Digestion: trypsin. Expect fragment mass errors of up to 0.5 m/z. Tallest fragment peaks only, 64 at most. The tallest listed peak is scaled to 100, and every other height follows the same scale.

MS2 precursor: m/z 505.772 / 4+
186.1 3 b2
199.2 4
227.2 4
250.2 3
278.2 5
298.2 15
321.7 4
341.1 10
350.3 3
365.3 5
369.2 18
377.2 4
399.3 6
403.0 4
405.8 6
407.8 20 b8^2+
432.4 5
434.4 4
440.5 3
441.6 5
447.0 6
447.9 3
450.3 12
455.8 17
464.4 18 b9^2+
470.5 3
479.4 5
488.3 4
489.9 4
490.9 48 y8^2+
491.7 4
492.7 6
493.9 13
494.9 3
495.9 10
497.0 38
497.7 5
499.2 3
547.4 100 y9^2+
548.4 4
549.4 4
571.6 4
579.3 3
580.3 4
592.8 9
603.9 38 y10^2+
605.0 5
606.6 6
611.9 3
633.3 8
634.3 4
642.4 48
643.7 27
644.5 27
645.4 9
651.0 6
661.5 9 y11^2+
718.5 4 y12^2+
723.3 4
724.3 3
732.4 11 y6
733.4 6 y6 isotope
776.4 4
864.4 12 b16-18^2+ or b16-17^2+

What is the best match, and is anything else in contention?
{"GKLDGNNDLITFSQKLEK": "99%"}